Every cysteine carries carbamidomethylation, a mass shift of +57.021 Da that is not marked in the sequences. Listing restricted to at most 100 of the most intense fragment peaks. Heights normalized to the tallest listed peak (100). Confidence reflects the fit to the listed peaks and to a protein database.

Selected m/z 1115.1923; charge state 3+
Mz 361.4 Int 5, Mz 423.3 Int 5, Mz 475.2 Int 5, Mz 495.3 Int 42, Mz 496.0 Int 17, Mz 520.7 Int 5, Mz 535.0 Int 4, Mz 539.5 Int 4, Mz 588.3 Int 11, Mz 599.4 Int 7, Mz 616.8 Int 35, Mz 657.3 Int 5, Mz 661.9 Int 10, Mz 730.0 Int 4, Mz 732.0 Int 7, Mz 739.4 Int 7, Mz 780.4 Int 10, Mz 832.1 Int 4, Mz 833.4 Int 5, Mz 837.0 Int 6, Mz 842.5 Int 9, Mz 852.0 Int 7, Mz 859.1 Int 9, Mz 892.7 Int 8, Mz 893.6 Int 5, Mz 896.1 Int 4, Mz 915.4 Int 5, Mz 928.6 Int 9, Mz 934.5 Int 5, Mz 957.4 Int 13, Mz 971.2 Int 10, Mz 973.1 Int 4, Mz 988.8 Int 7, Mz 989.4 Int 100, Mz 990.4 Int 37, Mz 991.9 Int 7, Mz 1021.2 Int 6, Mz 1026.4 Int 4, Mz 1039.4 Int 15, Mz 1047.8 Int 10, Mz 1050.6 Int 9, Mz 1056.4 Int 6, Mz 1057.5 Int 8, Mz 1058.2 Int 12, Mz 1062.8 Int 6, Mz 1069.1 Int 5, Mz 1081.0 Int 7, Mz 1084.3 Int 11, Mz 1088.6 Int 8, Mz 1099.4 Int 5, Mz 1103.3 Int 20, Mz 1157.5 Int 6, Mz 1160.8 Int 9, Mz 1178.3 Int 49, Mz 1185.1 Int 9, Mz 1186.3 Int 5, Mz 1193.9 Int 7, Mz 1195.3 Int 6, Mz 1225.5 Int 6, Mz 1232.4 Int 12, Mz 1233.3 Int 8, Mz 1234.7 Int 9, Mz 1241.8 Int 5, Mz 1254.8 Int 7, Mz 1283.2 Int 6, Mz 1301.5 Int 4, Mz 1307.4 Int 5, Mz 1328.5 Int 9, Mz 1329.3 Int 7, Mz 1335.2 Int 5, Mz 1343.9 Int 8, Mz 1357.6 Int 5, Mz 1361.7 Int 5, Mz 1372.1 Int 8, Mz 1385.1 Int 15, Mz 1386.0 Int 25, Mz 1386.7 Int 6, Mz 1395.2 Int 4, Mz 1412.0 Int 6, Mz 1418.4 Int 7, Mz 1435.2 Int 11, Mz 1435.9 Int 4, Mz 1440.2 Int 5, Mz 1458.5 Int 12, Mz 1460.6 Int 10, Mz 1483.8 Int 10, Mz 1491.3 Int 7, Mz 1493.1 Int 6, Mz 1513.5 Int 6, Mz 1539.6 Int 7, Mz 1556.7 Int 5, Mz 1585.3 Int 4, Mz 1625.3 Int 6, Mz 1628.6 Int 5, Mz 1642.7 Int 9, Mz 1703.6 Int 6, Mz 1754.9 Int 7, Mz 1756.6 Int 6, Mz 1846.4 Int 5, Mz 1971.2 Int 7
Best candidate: LRDSANANDVETVQQLLEDGADPCAADDKGR
Confidence in the match: 0.99
Chemical formula: C134H219N43O55S | Calculated monoisotopic mass: 3342.5382 Da | Organism: Homo sapiens | Neutral mass: 3342.555 Da | Residues the ladder does not order: L1-N6, A7-N8, V10-Q15, L17-D19, A21-D22, P23-D27, D28-K29
Explained peaks: y4 (475.2) | y9 (989.4) | y9(2+) (495.3) | y11(2+) (588.3) | y12 (1232.4) | y12(2+) (616.8) | y16(2+) (852.0) | b6 (657.3) | b8 (842.5) | b9 (957.4) | b16 (1754.9) | b22(2+) (1178.3) | b27(2+) (1435.2) | b29(2+) (1556.7) | b30(2+) (1585.3) | b30(3+) (1057.5) | y14-18 (1458.5) | y22-18(2+) (1185.1) | y26-18(3+) (928.6) | b10-17 (1039.4) | b28-18(2+) (1483.8) | b19-18(2+) or b19-17(2+) (1047.8) | y9 M+1 (990.4) | y12 M+1 (1233.3)

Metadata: The sample was sourced from Homo sapiens. Sample details: material: cultured cells; health: colorectal cancer; mixed cell lines: SW480 (non-metastatic) and SW620 (metastatic). Proteolysis: trypsin. Acquired on LTQ Orbitrap Velos. Fragment tolerance: 0.5 m/z.